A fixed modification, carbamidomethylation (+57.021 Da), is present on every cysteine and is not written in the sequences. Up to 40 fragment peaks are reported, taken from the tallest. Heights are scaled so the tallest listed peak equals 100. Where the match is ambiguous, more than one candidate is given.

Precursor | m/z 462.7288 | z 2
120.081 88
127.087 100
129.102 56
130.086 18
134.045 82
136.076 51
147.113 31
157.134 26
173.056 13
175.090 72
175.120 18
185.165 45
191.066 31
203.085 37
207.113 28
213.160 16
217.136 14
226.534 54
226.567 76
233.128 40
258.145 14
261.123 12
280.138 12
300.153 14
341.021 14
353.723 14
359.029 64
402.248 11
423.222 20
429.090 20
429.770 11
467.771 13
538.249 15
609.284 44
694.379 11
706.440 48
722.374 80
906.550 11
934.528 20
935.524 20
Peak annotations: 147.113 [y1+] | 423.222 [y3+] | 538.249 [y4+] | 609.284 [y5+] | 722.374 [y6+] | 203.085 [b2+] | 129.102 [y1-H2O+] | 130.086 [y1-NH3+] | 258.145 [y2-H2O+] | 175.090 [a2+] | 300.153 [int(IAD)] | 120.081 [imm(F)]
Peptide call: AMIADFEK
P(correct): 99%
PTMs: none | Chemical formula: C41H65N9O13S | Calculated mass: 923.4423 Da | Precursor mass error: +0.9 ppm | Intensity explained: 36% | Bonds covered: 5 of 7 | Organism: Fervidobacterium changbaicum | Precursor neutral mass: 923.443 Da | Residues whose order the peaks leave open: A1-M2, F6-E7

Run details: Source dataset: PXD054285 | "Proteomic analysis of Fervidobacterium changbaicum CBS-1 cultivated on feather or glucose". Sample origin: Fervidobacterium changbaicum. Sample details: strain: CBS-1; genome: CP026721. enzyme=trypsin. Measured on Orbitrap Exploris 480.